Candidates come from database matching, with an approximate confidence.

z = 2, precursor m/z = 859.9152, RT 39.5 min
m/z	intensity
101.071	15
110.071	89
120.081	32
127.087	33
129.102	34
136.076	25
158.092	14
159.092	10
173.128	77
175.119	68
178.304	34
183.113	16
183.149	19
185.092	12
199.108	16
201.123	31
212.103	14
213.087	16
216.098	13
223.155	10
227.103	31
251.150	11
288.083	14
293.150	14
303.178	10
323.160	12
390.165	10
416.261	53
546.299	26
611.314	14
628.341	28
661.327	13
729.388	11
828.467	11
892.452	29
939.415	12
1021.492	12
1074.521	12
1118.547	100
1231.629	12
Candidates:
#1 TVGDDLPEYTPDLQR (99%)
PTMs: none
Elemental formula: C74H115N19O28
Theoretical neutral mass: 1717.8159 Da
Mass error: -0.0 ppm
Explained intensity: 61%
Bond coverage: 10 of 14
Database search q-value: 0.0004
Assignments:
* 101.07 = Imm-Q
* 136.08 = Imm-Y
* 158.09 = y1-NH3
* 173.13 = a2
* 175.12 = y1
* 183.11 = b2-H2O
* 185.09 = PD-CO internal
* 199.11 = TP internal
* 201.12 = b2
* 213.09 = PD internal
* 227.10 = PE internal
* 288.08 = GDD internal
* 303.18 = y2
* 390.17 = PEY internal
* 416.26 = y3
* 611.31 = y5-NH3
* 628.34 = y5
* 729.39 = y6
* 892.45 = y7
* 1021.49 = y8
* 1118.55 = y9
* 1231.63 = y10

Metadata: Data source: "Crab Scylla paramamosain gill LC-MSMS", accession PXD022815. Sample: Scylla paramamosain. The protease used was trypsin. Acquisition details: instrument Orbitrap Fusion Lumos, fragmentation HCD.